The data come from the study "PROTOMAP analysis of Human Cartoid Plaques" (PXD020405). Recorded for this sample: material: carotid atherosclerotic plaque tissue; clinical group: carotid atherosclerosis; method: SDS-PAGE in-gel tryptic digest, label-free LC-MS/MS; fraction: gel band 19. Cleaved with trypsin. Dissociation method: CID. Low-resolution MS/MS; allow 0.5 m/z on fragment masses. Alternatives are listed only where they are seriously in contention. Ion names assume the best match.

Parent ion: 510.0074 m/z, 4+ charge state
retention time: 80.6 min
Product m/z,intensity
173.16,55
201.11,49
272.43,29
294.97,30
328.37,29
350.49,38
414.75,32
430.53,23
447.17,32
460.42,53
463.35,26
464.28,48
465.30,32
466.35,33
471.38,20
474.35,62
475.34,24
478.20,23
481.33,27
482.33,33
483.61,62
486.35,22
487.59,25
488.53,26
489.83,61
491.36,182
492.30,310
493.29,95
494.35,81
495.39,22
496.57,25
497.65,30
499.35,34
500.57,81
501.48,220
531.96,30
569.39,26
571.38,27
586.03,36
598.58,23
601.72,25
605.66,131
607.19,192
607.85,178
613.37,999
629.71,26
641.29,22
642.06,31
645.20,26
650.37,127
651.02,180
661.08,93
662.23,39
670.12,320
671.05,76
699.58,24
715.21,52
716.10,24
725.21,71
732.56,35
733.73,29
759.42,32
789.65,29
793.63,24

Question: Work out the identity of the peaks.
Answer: 460.42: y4, 605.66: y10 2+, 670.12: y11 2+, 613.37: y15 3+, 651.02: y16 3+, 201.11: b2, 661.08: y11-H2O 2+, 607.19: y15-H2O 3+, 173.16: a2

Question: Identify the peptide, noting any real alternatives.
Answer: SLKELQEM[Oxidation]DKDDESLIK - 99%